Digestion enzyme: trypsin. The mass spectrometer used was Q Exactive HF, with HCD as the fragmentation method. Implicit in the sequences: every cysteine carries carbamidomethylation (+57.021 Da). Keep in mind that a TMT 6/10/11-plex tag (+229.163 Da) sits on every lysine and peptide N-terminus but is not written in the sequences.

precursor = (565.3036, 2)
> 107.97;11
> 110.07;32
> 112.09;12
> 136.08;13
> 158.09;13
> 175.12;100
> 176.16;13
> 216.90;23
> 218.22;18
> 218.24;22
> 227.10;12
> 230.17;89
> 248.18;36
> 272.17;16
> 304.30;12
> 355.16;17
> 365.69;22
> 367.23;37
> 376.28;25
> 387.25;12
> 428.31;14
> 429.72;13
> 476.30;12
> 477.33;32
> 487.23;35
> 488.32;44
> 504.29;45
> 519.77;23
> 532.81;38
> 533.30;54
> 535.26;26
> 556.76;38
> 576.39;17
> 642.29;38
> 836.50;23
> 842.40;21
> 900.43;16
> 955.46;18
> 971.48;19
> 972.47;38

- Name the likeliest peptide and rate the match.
  HCDSILR 0.95

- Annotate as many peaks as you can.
  175.12 [y1]; 230.17 [intact tag]; 488.32 [y4]; 642.29 [b3]; 367.23 [b1]; 110.07 [imm. H]; 842.40 [b5]; 158.09 [y1-NH3]; 112.09 [imm. R-NH3]

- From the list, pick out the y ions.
  y1 and y4.